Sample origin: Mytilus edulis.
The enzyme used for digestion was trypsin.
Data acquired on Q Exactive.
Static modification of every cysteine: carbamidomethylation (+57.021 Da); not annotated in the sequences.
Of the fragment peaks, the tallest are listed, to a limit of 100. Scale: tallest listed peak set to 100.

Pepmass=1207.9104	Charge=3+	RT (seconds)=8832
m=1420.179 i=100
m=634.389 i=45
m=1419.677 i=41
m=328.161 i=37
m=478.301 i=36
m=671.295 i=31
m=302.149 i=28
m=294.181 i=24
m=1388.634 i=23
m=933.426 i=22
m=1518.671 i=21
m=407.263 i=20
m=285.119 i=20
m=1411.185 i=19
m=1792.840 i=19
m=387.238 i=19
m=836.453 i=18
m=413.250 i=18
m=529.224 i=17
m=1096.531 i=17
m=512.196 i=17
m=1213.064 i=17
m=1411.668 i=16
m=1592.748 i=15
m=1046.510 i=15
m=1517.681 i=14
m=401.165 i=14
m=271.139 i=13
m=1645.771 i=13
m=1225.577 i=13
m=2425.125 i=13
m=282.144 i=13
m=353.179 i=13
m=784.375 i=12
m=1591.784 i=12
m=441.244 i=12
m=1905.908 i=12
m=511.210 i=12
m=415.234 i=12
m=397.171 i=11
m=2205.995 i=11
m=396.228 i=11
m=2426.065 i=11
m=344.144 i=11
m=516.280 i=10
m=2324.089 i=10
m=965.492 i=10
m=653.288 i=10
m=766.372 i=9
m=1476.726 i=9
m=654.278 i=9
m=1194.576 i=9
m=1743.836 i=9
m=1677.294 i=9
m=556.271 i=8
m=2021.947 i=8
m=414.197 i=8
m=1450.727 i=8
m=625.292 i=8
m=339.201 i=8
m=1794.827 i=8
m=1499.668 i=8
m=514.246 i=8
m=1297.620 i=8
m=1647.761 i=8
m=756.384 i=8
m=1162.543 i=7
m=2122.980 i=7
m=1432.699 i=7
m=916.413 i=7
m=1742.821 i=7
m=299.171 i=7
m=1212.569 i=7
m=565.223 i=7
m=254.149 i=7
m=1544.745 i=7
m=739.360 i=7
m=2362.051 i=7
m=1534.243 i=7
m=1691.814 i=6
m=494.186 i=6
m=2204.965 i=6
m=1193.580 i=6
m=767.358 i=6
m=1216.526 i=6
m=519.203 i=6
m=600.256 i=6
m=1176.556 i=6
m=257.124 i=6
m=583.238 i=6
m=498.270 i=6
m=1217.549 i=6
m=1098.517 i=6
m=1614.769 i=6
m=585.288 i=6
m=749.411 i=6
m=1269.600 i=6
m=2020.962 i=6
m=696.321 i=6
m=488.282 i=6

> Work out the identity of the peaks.
y2 294.181; y3 407.263; y4 478.301; y6 634.389; y7 749.411; y8 836.453; y9 965.492; y10 1096.531; y11 1225.577; y12 1388.634; y13 1517.681; y14 1645.771; y15 1792.840; y16 1905.908; y17 2020.962; y21++ 1212.569; y23++ 1297.620; y25++ 1419.677; b3 271.139; b4 328.161; b5 441.244; b6 556.271; b7 671.295; b8 784.375; y13-H2O 1499.668; b7-H2O 653.288; b7-NH3 654.278; b8-H2O 766.372; b8-NH3 767.358; a5 413.250; a8 756.384; internal AQG 257.124; internal QGI 299.171; internal PFG 302.149; internal IDD 344.144; internal GIDD 401.165; internal QGID 414.197; internal IPFG 415.234; internal PFGIT 516.280; y21++ isotope 1213.064; y25++ isotope 1420.179

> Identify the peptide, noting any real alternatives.
* AAQGIDDIPFGITSNTDIFKEYEMESDGVALFK (confidence 99%)

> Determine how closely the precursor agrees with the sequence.
Compared with the calculated m/z (1207.9150), the error amounts to -3.8 ppm.

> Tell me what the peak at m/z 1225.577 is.
m/z 1225.577 is due to y11, that is, the last 11 residues (EMESDGVALFK), charge 1+.